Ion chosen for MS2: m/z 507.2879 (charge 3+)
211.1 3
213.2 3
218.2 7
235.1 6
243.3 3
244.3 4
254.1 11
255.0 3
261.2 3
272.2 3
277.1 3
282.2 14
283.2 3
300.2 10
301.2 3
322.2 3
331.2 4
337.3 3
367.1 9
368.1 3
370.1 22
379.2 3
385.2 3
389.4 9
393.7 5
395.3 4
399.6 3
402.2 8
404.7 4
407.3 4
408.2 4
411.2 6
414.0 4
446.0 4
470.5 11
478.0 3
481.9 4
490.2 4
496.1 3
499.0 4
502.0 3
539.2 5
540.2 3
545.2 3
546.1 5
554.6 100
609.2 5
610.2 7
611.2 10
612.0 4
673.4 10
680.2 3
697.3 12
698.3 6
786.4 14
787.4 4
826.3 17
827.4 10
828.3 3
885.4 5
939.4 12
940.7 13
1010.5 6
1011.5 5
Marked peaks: y2 at 218.2, a3 at 272.2, b3-H2O at 282.2, b3 at 300.2, y3 at 331.2, y11+++ at 370.1, y4 at 402.2, y9++ at 470.5, y5 at 539.2, y11++ at 554.6, y6 at 610.2, y12++ at 611.2, y7 at 697.3, y7 isotope at 698.3, y8 at 826.3, y8 isotope at 827.4, y9 at 939.4, y10 at 1010.5
Peptide call: EGILPAIESAHALAK
Match confidence: near certain
Chemical formula: C68H114N18O21 | Precursor mass error: +0.8 ppm | Share of listed intensity explained: 55% | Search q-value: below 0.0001 | Neutral mass: 1518.842 Da | Stretches of unproven order: E1-I3, A14-K15

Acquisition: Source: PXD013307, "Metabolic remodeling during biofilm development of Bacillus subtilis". The biological source of the sample is Bacillus subtilis subsp. subtilis NCIB 3610 = ATCC 6051 = DSM 10. Sample details: strain: NCIB 3610; material: pellicle biofilm cells; time: 28 h. The digestion used trypsin. Spectra were acquired by HCD fragmentation. Fragment masses are of low resolution, good to about 0.5 m/z.